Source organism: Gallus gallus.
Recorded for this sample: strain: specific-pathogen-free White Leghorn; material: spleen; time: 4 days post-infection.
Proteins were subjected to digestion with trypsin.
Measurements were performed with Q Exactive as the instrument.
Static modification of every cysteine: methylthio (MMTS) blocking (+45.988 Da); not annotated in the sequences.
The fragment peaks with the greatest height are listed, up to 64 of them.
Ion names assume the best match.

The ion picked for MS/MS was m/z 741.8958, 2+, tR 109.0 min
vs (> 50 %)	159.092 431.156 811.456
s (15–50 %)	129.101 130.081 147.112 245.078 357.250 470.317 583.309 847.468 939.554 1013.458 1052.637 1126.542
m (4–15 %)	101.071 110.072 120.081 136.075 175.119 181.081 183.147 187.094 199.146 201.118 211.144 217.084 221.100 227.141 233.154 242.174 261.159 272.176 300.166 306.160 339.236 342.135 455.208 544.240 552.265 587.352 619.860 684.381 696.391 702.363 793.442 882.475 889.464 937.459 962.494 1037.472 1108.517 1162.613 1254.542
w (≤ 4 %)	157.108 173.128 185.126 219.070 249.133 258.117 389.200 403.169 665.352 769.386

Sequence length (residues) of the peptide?
Residues: 12.

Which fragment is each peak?
Imm-W	159.09
y_7	811.46
b_3	431.16
y_1-H2O	129.10
y_3	357.25
y_8	939.55
y_1	147.11
b_2	245.08
b_8	1013.46
y_9	1052.64
b_9	1126.54
internal LP-CO	183.15
b_4	544.24
y_10^2+	619.86
a_2	217.08
internal LP	211.14
y_7-H2O	793.44
y_11^2+	684.38
y_6-H2O	696.39
y_3-H2O	339.24
internal PEDLP	552.27
b_6	769.39
internal PEDLPI	665.35

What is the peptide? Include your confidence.
DEWLKPEDLPIK 99%

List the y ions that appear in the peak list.
y1, y3, y7, y8, y9, y10 and y11.

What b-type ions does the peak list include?
b2, b3, b4, b6, b8 and b9.

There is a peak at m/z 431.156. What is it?
The ion b_3 accounts for m/z 431.156: the first 3 residues (DEW), charge 1+.

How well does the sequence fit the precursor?
Error +0.3 ppm vs. calculated m/z 741.8956.